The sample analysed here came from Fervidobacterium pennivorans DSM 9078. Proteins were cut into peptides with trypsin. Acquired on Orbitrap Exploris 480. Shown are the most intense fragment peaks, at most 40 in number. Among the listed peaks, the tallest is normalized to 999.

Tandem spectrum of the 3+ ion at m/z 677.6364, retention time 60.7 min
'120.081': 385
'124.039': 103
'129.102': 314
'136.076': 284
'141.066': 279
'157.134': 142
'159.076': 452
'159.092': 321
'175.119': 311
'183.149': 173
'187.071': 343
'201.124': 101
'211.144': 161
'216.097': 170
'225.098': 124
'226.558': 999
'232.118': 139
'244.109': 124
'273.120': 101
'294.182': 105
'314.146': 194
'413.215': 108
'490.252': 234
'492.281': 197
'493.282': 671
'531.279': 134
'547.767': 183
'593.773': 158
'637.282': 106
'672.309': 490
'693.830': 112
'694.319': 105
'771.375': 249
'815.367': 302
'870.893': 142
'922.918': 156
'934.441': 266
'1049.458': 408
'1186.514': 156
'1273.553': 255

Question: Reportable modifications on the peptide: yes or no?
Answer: None.

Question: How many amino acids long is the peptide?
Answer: Residue count: 17.

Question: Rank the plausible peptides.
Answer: GESQGWLSHDYVGYNYR (confidence 0.99)

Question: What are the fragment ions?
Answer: y5 = 672.309, a2 = 159.076, y8 = 1049.458, b2 = 187.071, Imm-W = 159.092, y1 = 175.119, y13(2+) = 815.367, Imm-Y = 136.076, y7 = 934.441, y10 = 1273.553, y6 = 771.375, int. SQ = 216.097, y9(2+) = 593.773, y9 = 1186.514, y15(2+) = 922.918, y14-NH3(2+) = 870.893, int. GW = 244.109, int. SH = 225.098, y11(2+) = 693.830, y10(2+) = 637.282, int. SQG = 273.120, int. LS = 201.124

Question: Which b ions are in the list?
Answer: b2.

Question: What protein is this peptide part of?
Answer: PLP-dependent enzyme possibly involved in cell wall biogenesis (Ferpe_0240, H9UA46), residues 224 to 240.

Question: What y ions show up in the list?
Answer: y1, y5, y6, y7, y8, y9, y10, y11, y13 and y15.

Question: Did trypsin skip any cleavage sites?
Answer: No missed cleavages.